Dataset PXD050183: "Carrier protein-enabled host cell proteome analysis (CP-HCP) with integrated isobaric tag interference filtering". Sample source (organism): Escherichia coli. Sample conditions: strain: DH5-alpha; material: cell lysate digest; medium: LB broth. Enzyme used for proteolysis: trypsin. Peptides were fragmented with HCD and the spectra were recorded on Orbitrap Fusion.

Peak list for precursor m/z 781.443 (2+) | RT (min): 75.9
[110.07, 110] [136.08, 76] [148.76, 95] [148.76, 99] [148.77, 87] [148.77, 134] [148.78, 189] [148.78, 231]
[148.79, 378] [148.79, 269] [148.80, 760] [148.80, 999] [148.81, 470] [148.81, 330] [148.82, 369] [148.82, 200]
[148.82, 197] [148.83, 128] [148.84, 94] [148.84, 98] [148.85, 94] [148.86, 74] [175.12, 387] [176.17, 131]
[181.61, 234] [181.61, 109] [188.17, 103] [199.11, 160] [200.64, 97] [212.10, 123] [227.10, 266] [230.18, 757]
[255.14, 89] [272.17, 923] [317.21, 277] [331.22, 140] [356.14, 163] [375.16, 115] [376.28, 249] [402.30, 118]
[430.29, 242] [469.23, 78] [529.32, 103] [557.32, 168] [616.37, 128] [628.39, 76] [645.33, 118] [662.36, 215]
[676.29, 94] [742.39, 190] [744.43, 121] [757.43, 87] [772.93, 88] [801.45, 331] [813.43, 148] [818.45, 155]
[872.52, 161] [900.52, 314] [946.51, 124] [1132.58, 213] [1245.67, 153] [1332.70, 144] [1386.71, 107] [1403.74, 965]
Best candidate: (tmt)-SLWQGVPNYLR
Assignment confidence: 0.99
PTMs: a TMT 6/10/11-plex tag on the N-terminus
Molecular formula: C70[13C]4H113N18[15N]O18
Calculated monoisotopic mass: 1560.8616 Da
Share of listed intensity explained: 23%
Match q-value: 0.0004
Protein match: Phosphoenolpyruvate carboxylase (ppc, Q8X743)
Protein positions: 212-222
Species: Escherichia coli
Measured neutral mass: 1560.871 Da
Specificity: one end was not made by the enzyme
Residues the ladder does not order: P7-L10
Fragment ions:
- y1, 175.12
- y5, 662.36
- y7, 818.45
- y8, 946.51
- y9, 1132.58
- y10, 1245.67
- b1, 317.21
- b2, 430.29
- b3, 616.37
- b4, 744.43
- b5, 801.45
- b6, 900.52
- y5-17, 645.33
- a2, 402.30
- a6, 872.52
- precursor-17(2+), 772.93
- PNY internal, 375.16
- imm Y, 136.08